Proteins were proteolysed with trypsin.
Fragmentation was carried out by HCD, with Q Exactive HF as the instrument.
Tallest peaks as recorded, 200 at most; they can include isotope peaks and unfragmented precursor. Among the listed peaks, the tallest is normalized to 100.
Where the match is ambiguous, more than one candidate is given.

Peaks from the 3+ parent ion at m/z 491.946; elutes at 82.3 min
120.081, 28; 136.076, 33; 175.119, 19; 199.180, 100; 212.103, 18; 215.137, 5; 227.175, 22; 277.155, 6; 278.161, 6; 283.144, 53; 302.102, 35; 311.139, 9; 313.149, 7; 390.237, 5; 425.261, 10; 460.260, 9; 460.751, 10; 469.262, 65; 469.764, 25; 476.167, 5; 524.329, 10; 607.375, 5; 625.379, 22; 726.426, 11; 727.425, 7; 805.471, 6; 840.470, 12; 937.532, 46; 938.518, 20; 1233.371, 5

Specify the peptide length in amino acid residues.
12 residues in total.

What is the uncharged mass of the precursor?
With 1.00728 as the proton mass, (m/z − 1.00728) × 3 = 1472.816 Da.

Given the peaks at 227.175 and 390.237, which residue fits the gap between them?
Gap: 163.062 | Match: tyrosine (Y) | Residue mass: 163.063

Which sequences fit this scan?
LIYFPNTTVLHR [99%]

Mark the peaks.
y1 +R at 175.12 | y3 +LH at 425.26 | y4 +V at 524.33 | y5 +T at 625.38 | y6 +T at 726.43 | y7 +N at 840.47 | y8 +P at 937.53 | y8^2 at 469.26 | b2 +LI at 227.18 | b3 +Y at 390.24 | y5-H2O at 607.38 | y8-H2O^2 at 460.26 | y8-NH3^2 at 460.75 | a2 at 199.18 | internal-PN at 212.10 | internal-IY at 277.16 | internal-YF-CO at 283.14 | internal-YF at 311.14 | internal-PNT at 313.15 | immonium F at 120.08 | immonium Y at 136.08 | y8^2 M+1 at 469.76 | y6 M+1 at 727.43

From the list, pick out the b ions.
b2 and b3.

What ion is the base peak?
At m/z 199.180: a2, corresponding to the first 2 residues (LI), charge 1+, minus CO.

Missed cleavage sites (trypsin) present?
No, none.